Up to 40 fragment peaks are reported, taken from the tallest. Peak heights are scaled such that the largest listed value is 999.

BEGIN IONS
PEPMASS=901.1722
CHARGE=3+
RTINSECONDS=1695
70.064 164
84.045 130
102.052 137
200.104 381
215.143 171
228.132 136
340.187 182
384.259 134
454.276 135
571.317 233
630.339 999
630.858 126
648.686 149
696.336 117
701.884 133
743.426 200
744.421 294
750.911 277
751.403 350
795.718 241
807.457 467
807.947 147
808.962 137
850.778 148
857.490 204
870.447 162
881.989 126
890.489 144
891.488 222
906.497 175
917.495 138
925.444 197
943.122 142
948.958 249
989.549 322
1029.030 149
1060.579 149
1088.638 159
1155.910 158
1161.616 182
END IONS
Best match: AQLVVIAHDVDPIELVVFLPALC[Carbamidomethyl]R[Methyl] - very low, 35% / other - moderate, 65%
Measured neutral mass: 2700.495 Da
Ion assignments:
70.064: immonium P
84.045: immonium E-H2O
200.104: b2
340.187: internal PIE
630.339: y5
743.426: y6
750.911: b14++
807.457: b15++
890.489: y7
989.549: y8
1088.638: y9
1161.616: b11

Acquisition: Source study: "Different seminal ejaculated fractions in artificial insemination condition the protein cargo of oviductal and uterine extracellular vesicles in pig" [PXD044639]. The biological material was derived from Sus scrofa domesticus. Experimental condition: strain: Large White x Landrace crossbred sows; time: day 6 after onset of estrus or insemination; method: Agilent 6550 Q-TOF, reversed-phase C18, positive ESI, auto MS/MS. Enzyme used for proteolysis: trypsin. MS2 fragmentation method: CID.